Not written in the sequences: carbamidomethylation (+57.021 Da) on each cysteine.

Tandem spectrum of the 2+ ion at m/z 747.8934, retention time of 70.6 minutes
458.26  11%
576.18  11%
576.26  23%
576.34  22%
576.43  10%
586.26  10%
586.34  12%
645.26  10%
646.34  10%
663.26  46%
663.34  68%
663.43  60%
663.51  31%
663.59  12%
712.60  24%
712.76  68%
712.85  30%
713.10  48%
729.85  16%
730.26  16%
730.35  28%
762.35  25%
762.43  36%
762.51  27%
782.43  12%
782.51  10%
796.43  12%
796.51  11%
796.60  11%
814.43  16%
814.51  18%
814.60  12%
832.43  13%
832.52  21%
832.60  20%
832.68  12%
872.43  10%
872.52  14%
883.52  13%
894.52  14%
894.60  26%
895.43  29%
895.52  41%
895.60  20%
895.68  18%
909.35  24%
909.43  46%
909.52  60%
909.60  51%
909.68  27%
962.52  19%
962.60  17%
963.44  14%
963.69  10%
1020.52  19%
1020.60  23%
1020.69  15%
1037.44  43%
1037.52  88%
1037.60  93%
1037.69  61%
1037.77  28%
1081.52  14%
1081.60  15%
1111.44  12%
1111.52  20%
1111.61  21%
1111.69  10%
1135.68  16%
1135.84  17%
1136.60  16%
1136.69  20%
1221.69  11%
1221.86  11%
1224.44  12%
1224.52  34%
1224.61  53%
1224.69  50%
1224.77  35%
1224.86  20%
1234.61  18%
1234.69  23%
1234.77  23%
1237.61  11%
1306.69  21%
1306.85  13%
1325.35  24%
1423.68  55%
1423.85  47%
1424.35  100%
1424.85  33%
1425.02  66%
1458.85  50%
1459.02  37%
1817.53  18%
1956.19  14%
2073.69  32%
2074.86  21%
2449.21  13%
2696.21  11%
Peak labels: y5 = 576.26, y6 +S = 663.34, y7 +V = 762.43, y8 +F = 909.52, y9 +Q = 1037.60, y10 +V = 1136.69, y11 +T = 1237.61, b5 = 458.26, b6 +Q = 586.34, b8 +FV = 832.52, b12 = 1234.77, y6-18 = 645.26, y6-17 = 646.34, y9-17 = 1020.60, y12-18 = 1306.69, b8-18 = 814.51
Assignment: IGSTVQFVSSLDNK (0.90)
Modifications: none
Molecular formula: C65H107N17O23
Calculated monoisotopic mass: 1493.7726 Da
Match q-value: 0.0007
From protein: Transcription elongation factor GreA (greA, Q6MTU9)
Measured neutral mass: 1493.772 Da

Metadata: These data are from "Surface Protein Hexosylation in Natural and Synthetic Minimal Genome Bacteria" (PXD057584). The study's record names Mycoplasmoides genitalium G37 and Mycoplasma mycoides subsp. capri str. GM12. Sample details: strain: JCVI-Syn3A; material: membrane-enriched cell fraction; genotype: synthetic minimal genome; medium: SP4 medium with 3 mg/mL maltose; time: stationary phase; extract: trypsin/Lys-C digest, C18 cleanup. The peptides result from digestion with trypsin. The experiment used LTQ Orbitrap Velos Pro as its mass spectrometer. Fragment m/z values are accurate only to about 0.5.